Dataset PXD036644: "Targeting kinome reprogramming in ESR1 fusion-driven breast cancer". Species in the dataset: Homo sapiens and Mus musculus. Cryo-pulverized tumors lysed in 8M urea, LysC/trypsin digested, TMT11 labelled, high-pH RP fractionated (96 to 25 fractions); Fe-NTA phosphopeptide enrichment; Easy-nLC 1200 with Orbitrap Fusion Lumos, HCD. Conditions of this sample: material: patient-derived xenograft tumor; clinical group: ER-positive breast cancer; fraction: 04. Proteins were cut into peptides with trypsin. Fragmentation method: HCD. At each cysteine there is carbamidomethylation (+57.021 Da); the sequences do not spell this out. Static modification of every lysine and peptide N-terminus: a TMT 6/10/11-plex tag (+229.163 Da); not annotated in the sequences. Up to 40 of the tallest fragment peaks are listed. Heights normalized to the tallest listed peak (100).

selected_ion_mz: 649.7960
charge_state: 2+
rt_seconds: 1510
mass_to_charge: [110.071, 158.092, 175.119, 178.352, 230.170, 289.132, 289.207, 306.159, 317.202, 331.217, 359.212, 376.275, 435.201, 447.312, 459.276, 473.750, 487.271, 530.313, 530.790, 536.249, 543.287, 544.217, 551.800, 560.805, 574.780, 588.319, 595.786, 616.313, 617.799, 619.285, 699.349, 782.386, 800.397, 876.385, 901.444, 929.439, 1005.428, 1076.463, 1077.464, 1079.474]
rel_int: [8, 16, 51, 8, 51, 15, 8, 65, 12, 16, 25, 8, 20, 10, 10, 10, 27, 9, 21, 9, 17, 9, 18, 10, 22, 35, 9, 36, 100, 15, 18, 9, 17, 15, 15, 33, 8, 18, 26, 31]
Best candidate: EQEM(+15.99)TEMR - 99%
Modifications: oxidation on M4
Calculated monoisotopic mass: 1297.5845 Da
Mass error: -5.4 ppm
Bond coverage: 7 of 7
Protein's organism: Homo sapiens
Precursor neutral mass: 1297.577 Da
Order not shown by the fragments: none
Annotation: [(158.09, "y1-17"), (175.12, "y1"), (230.17, "cleaved tag"), (289.13, "y2-17"), (306.16, "y2"), (331.22, "a1"), (359.21, "b1"), (435.20, "y3"), (459.28, "a2"), (487.27, "b2"), (536.25, "y4"), (588.32, "a3"), (616.31, "b3"), (617.80, "parent-64^2"), (619.29, "y5-64"), (699.35, "b4-64"), (800.40, "b5-64"), (876.39, "y7-64"), (929.44, "b6-64")]